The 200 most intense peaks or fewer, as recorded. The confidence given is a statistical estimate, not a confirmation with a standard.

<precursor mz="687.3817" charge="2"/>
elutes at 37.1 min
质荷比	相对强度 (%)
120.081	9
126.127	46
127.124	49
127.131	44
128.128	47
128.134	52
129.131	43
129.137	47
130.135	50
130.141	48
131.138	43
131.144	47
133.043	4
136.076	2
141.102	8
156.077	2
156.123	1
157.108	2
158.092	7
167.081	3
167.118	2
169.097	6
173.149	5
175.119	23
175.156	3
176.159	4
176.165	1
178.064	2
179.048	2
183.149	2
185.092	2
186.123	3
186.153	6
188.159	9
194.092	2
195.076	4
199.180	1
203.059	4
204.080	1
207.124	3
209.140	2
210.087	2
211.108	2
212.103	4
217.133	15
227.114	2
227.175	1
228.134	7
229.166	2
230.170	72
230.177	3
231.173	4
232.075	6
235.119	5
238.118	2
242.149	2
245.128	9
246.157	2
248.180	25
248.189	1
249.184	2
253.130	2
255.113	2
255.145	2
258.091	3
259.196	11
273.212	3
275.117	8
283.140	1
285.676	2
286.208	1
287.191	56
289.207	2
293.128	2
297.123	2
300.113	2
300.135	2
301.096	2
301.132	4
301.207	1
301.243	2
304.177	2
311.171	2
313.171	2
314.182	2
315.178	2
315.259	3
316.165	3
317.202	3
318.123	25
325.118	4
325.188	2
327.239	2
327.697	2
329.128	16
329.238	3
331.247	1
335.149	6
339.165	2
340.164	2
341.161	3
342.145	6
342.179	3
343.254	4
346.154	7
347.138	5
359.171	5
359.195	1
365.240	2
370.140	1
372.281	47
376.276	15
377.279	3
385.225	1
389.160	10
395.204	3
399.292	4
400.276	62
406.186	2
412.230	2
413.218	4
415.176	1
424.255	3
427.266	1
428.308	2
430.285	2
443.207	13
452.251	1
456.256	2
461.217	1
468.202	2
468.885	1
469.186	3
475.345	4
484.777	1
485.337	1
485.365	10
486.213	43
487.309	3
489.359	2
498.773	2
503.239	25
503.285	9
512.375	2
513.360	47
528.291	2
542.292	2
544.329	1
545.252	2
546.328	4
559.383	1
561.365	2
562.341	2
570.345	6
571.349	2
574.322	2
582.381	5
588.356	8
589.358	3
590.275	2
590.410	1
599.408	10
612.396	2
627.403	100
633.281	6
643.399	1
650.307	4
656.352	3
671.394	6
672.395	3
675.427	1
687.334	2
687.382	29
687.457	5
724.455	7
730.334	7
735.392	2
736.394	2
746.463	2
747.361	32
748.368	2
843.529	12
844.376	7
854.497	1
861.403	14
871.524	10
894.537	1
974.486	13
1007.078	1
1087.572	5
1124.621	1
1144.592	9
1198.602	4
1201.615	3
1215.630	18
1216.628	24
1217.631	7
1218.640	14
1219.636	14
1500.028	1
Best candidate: (tmt)-GIINPFPAC(cam)R (0.99)
Mods: a TMT 6/10/11-plex tag on the N-terminus and carbamidomethylation on C9
Mass error: +0.0 ppm
Bond coverage: 9 of 9
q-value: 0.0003
Source protein: Kinesin-like protein KIF21A (Kif21a, D3ZCG2)
Species: Rattus norvegicus
Fragment matches: 120.08 [Imm-F]; 126.13 [tag reporter]; 127.12 [tag reporter]; 127.13 [tag reporter]; 128.13 [tag reporter]; 128.13 [tag reporter]; 129.13 [tag reporter]; 129.14 [tag reporter]; 130.14 [tag reporter]; 130.14 [tag reporter]; 131.14 [tag reporter]; 131.14 [tag reporter]; 133.04 [Imm-C(cam)]; 141.10 [internal PA-CO]; 157.11 [y1-H2O]; 158.09 [y1-NH3]; 169.10 [internal PA]; 175.12 [y1]; 199.18 [internal II-CO]; 204.08 [internal AC(cam)-CO]; 212.10 [internal NP]; 217.13 [internal PF-CO]; 227.18 [internal II]; 228.13 [internal IN]; 230.17 [cleaved tag]; 231.17 [cleaved tag 13C]; 232.08 [internal AC(cam)]; 245.13 [internal PF]; 259.20 [a1]; 287.19 [b1]; 316.17 [internal FPA]; 318.12 [y2-NH3]; 325.19 [internal INP]; 329.13 [internal PAC(cam)]; 335.15 [y2]; 342.18 [internal PFP]; 359.17 [internal NPF]; 372.28 [a2]; 389.16 [y3-NH3]; 400.28 [b2]; 406.19 [y3]; 413.22 [internal PFPA]; 485.37 [a3]; 486.21 [y4-NH3]; 503.24 [y4]; 513.36 [b3]; 599.41 [a4]; 627.40 [b4]; 633.28 [y5-NH3]; 650.31 [y5]; 687.38 [parent++]; 724.46 [b5]; 730.33 [y6-NH3]; 747.36 [y6]; 748.37 [y6 13C]; 843.53 [a6]; 844.38 [y7-NH3]; 854.50 [b6-NH3]; 861.40 [y7]; 871.52 [b6]; 974.49 [y8]; 1087.57 [y9]

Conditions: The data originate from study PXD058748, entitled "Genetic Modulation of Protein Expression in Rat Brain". Organism of origin: Rattus norvegicus. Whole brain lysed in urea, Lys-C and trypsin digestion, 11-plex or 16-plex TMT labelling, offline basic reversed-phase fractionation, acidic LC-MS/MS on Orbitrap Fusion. Sample conditions: material: whole brain. Digested with trypsin. Note that the data were acquired on Orbitrap Fusion with HCD fragmentation.